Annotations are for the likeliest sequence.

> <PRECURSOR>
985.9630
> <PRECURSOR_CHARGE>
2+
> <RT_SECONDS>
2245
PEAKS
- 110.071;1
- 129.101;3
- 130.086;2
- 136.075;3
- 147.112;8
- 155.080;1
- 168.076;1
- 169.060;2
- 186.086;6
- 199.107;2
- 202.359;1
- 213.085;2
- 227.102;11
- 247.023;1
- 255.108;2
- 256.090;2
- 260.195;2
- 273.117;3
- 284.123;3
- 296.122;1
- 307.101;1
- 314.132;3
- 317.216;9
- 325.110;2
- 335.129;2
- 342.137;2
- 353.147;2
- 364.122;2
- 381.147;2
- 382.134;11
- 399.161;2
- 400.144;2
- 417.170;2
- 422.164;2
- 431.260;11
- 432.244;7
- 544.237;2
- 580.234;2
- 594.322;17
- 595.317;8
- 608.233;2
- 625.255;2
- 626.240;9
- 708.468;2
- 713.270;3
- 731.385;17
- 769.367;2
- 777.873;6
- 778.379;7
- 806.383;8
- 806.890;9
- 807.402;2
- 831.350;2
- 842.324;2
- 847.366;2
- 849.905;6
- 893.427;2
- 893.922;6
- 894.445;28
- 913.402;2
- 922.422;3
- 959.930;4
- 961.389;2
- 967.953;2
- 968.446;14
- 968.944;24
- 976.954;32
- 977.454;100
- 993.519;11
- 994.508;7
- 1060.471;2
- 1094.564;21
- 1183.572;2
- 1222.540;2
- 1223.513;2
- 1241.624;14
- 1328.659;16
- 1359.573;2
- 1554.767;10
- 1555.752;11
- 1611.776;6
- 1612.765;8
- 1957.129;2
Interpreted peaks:
imm. H: 110.07
y1-H2O: 129.10
y1-NH3: 130.09
imm. Y: 136.08
y1: 147.11
int(GP): 155.08
b2-H2O: 168.08
b2-NH3: 169.06
b2: 186.09
int(PE-CO): 199.11
int(PE): 227.10
b3-H2O: 255.11
b3-NH3: 256.09
y2: 260.20
b3: 273.12
int(GPE): 284.12
int(PES-H2O): 296.12
int(PES): 314.13
y3: 317.22
b4-H2O: 342.14
b5-H2O: 399.16
b5-NH3: 400.14
b5: 417.17
y4: 431.26
y5: 594.32
b7-H2O: 625.26
b7-NH3: 626.24
b8-NH3: 713.27
y6: 731.39
y13-NH3++: 769.37
y13++: 777.87
y13++ isotope: 778.38
y14++: 806.38
y14++ isotope: 806.89
b16-H2O++: 847.37
y15++: 849.91
y16++: 893.43
y7: 894.45
b10-NH3: 961.39
precursor-H2O++: 976.95
precursor-NH3++: 977.45
y8: 993.52
b11-NH3: 1060.47
y9: 1094.56
b12-H2O: 1222.54
b12-NH3: 1223.51
y10: 1241.62
y11: 1328.66
b13-H2O: 1359.57
y13: 1554.77
y14: 1611.78
Interpretation: QGSSGPESFTVYHYNGLK
Probability: 99%
Modified residues: none; Molecular formula: C88H127N23O29; Monoisotopic mass: 1969.9170 Da; Mass error: -2.8 ppm; Intensity explained: 75%; Source protein: Ubiquitin carboxyl-terminal hydrolase MINDY-3 (MINDY3, Q9H8M7); Protein positions: 372-389; Species: Homo sapiens; Observed mass: 1969.911 Da; Stretches of unproven order: Q1-G2, P6-E7

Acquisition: This sample is of Homo sapiens origin. Fragmentation mode: HCD.